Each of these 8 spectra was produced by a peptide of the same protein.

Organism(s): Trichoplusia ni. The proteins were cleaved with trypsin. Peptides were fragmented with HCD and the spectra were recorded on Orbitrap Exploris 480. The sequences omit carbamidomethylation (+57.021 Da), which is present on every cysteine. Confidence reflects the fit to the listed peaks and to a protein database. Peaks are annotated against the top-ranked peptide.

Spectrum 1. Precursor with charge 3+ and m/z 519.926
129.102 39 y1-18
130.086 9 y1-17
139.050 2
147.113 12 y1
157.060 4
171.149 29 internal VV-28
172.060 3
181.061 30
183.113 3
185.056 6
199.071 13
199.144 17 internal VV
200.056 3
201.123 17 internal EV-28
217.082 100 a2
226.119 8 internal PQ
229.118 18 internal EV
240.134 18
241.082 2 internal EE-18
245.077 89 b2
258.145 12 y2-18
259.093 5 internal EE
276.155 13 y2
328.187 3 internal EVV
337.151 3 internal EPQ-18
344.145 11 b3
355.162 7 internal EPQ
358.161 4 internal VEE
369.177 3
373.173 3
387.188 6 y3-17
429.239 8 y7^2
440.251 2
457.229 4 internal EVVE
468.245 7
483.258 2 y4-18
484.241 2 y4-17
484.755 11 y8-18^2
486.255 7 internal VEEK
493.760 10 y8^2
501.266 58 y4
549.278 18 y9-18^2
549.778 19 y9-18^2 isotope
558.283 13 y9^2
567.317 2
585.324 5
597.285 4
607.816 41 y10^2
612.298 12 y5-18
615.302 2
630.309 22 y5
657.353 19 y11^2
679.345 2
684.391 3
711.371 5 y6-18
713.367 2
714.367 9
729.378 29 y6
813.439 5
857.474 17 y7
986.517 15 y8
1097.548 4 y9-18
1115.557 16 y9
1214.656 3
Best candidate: DEVVEEKVEPQEK (99%)

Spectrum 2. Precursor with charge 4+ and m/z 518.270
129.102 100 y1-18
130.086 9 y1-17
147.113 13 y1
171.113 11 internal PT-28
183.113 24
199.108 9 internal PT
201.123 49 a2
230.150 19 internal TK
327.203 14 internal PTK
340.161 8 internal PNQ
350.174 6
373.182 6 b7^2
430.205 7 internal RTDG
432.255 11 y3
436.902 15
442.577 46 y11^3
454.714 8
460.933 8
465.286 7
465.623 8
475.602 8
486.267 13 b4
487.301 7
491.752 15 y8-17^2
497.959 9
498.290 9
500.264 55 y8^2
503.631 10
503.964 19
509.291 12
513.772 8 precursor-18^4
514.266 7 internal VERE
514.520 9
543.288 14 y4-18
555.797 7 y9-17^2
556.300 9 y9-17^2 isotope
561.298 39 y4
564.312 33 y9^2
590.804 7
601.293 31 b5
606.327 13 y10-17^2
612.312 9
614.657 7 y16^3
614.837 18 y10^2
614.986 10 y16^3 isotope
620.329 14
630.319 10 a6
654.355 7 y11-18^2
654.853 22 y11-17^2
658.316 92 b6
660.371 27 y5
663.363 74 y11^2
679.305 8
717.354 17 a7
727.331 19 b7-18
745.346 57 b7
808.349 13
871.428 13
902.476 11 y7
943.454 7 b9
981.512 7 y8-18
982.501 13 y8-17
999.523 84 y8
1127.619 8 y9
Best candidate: DLRTDGSPTKPNQVEREK (99%)

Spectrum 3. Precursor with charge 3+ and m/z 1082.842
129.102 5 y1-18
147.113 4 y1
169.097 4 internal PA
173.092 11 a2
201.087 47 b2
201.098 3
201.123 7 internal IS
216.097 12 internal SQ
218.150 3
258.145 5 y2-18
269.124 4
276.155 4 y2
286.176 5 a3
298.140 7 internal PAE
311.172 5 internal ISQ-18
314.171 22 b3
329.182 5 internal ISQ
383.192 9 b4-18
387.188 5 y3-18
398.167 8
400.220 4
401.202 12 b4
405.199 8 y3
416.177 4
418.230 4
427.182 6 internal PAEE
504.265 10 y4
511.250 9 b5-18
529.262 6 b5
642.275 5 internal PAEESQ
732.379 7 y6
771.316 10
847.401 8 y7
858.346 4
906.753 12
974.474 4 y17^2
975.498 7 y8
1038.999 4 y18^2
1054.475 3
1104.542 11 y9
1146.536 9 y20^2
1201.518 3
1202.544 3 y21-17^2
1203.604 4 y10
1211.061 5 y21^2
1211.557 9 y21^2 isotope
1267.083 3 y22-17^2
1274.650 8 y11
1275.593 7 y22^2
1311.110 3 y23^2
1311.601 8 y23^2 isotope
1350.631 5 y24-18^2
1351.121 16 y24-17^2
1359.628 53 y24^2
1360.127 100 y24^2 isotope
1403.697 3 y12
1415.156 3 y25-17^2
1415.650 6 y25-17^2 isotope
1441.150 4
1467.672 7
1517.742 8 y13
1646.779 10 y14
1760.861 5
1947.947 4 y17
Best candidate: AEISQPAEESQESTIENEAVEKDEVVEEK (99%)

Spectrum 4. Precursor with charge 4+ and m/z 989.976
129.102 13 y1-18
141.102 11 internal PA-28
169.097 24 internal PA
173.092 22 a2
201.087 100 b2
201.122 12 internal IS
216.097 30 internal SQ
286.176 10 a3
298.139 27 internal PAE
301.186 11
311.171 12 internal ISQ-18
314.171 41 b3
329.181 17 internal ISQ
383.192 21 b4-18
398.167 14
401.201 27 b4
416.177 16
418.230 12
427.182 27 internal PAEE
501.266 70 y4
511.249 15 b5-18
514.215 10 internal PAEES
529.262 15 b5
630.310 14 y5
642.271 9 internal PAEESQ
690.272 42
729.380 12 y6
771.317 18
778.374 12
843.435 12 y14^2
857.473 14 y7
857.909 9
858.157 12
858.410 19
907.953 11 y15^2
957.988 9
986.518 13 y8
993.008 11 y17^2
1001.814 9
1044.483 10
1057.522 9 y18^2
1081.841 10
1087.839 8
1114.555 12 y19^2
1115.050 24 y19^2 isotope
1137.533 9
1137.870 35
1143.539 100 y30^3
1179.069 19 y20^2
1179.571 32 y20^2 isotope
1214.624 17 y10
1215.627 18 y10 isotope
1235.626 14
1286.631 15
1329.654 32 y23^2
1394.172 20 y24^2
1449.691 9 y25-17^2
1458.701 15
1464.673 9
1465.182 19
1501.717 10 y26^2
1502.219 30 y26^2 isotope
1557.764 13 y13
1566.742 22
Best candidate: AEISQPAEESQESTIENEAVEKDEVVEEKVEPQEK (99%)

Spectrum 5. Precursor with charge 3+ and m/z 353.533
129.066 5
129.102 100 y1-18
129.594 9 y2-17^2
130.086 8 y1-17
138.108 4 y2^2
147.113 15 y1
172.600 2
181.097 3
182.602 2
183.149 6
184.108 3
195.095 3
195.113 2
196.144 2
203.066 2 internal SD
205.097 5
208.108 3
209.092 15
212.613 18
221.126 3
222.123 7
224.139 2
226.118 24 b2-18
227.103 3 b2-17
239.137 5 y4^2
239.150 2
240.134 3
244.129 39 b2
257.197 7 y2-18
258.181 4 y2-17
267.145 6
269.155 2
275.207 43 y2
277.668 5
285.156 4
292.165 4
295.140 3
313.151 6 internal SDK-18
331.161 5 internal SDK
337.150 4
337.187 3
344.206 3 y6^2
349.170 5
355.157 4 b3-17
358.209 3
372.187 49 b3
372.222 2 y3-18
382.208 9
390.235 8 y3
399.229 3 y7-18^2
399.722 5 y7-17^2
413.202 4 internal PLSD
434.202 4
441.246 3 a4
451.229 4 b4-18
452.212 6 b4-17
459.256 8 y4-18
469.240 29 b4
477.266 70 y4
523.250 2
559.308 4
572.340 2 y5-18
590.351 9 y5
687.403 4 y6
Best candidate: DKQPLSDKK (99%)

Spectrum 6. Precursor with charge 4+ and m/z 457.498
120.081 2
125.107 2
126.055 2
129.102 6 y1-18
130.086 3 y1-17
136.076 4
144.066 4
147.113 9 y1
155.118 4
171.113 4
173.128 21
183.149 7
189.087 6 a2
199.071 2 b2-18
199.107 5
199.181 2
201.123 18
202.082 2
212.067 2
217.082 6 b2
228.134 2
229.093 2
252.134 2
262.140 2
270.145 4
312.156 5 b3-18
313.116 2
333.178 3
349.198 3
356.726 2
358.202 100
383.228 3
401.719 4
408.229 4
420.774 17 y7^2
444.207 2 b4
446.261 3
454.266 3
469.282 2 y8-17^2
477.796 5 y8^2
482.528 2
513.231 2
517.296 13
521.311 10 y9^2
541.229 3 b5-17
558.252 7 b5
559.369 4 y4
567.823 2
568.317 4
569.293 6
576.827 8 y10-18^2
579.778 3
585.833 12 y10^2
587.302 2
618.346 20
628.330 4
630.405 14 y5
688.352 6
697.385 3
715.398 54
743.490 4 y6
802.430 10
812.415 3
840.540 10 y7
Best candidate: DTLNNVESNPIAQRKK (99%)

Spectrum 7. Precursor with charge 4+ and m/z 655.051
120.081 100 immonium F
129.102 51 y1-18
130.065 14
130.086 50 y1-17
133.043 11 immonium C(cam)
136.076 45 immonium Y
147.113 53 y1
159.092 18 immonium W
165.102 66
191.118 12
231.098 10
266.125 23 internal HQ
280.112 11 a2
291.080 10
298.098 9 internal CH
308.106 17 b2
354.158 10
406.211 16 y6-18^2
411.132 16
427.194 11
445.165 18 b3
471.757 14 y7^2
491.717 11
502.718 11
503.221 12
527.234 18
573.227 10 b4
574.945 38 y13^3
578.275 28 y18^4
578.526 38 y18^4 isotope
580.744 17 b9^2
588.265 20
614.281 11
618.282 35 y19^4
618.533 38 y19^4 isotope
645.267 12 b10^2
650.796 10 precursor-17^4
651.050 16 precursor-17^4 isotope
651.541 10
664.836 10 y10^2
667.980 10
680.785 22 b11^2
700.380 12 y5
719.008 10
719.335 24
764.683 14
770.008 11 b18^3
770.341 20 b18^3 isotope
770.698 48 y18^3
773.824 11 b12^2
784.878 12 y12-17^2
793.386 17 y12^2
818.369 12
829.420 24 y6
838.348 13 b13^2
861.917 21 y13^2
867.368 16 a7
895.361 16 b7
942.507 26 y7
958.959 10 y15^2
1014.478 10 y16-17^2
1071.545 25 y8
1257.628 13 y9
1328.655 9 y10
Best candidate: FCHQQGHHQEAWEIERFSYK (99%)

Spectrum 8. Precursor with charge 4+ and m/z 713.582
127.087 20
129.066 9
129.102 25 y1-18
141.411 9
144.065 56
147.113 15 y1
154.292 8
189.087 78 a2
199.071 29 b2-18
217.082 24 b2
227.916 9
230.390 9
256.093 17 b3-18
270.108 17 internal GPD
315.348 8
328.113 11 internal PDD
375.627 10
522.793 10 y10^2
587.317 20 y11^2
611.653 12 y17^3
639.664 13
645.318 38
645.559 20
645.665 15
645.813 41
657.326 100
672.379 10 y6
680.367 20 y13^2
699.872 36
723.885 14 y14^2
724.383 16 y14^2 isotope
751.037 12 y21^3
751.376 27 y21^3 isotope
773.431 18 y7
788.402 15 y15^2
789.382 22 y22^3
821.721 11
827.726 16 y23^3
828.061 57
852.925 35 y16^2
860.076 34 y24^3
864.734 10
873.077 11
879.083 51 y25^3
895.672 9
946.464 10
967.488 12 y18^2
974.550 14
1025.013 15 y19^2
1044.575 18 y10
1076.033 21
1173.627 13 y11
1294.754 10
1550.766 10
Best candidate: DTGPDDTTDTKEESSVEATVTRNSPAK (99%)

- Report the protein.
  Remodeling and spacing factor 1-like (LOC113497447, A0A7E5VXF6).